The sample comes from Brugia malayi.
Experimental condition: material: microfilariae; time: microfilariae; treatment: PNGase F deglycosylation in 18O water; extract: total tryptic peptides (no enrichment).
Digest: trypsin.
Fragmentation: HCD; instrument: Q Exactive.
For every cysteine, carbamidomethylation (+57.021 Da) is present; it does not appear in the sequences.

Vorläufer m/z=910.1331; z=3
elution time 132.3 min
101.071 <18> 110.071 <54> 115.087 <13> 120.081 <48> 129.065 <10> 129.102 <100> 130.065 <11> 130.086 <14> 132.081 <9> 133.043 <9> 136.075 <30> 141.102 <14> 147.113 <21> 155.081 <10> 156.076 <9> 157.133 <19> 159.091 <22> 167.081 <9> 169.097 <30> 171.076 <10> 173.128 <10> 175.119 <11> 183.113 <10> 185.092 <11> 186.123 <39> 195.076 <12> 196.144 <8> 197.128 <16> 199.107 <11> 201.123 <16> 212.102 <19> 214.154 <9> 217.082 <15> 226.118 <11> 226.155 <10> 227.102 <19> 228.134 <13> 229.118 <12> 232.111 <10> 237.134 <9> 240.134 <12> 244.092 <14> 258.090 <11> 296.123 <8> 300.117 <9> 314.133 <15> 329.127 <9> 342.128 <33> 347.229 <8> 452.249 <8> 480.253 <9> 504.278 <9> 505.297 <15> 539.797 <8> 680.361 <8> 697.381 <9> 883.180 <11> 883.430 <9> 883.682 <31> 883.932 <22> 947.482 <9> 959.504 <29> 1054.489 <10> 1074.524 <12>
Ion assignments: y(1)-H2O 129.102, y(9) 959.504, y(1) 147.113, a(1) 101.071, y(4)-NH3++ 201.123, y(5) 505.297, y(1)-NH3 130.086, y(10) 1074.524, b(6) 697.381, y(9)++ 480.253, a(2) 214.154, b(4)-H2O 452.249, y(3) 347.229, b(6)-NH3 680.361
Peptide call: QLIDQVVQTALSETQDPEDISATVK - 90%
Calculated mass: 2727.3814 Da
Precursor error: -1.5 ppm
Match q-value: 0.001
Protein: Clathrin heavy chain (bma-chc-1, A0A0H5SLM6)
Residues: 971-995
Taxon: Brugia malayi
Measured neutral mass: 2727.377 Da